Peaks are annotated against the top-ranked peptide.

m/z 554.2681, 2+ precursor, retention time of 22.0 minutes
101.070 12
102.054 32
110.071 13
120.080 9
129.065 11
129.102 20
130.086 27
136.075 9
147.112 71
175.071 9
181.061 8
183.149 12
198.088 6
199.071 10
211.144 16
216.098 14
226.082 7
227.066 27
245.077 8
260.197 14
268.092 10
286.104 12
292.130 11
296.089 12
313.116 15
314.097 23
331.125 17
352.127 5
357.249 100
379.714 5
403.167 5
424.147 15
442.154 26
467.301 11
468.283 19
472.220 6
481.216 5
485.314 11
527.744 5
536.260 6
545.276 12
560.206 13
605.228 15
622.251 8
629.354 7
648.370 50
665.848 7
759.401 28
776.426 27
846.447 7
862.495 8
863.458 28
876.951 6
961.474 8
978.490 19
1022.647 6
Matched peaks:
ion	m/z
Imm-Q	101.070
a1	102.054
y1-H2O	129.102
y1-NH3	130.086
Imm-Y	136.075
y1	147.112
internal PI-CO	183.149
internal SQ-H2O	198.088
internal PI	211.144
internal SQ	216.098
b2-H2O	227.066
b2	245.077
y2	260.197
internal QY	292.130
internal N[+0.9840]SQ-H2O	313.116
b3-H2O	314.097
internal N[+0.9840]SQ	331.125
y3	357.249
b4-H2O	442.154
y4-NH3	468.283
y4	485.314
b5-H2O	605.228
y5	648.370
y6-NH3	759.401
y6	776.426
y7-NH3	846.447
y7	863.458
y8-NH3	961.474
y8	978.490
Likeliest peptide: EN[+0.9840]SQYQPIK [0.99]
PTMs: deamidation on N2; Monoisotopic mass: 1106.5244 Da; Precursor mass error: -2.5 ppm; Cleavages seen: 8 of 8; Taxon: Homo sapiens; Observed mass: 1106.522 Da

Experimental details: This sample is of Homo sapiens origin. Peptides were produced with trypsin as the protease. For these spectra the fragmentation method was HCD.